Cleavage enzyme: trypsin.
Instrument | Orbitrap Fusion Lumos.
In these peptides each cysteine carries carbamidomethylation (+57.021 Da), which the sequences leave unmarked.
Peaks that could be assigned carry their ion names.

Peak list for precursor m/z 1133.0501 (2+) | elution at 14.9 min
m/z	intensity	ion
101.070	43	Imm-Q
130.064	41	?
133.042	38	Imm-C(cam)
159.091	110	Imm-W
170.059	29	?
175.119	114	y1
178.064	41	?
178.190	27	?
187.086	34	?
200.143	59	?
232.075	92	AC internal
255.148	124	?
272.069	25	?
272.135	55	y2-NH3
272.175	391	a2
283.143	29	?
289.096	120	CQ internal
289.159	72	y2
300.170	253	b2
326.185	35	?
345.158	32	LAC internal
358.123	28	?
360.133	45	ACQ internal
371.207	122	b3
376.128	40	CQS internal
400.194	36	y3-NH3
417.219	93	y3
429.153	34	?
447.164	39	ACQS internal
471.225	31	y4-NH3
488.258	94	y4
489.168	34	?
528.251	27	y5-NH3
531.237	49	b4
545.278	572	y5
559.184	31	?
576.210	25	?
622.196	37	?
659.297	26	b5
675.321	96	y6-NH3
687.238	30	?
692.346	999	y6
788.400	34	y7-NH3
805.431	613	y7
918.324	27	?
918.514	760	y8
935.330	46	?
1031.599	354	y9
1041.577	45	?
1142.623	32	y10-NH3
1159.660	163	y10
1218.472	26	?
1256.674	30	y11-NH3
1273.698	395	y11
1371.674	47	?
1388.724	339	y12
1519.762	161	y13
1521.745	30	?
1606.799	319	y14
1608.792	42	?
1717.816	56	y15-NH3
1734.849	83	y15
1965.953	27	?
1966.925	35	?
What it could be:
1. WLACQSMDNQILIFGAQNR - firm
Mods: only the fixed ones
Elemental formula: C98H153N29O29S2
Calculated monoisotopic mass: 2264.0830 Da
Matched intensity: 88%
Neutral mass: 2264.086 Da
Order not shown by the fragments: W1-L2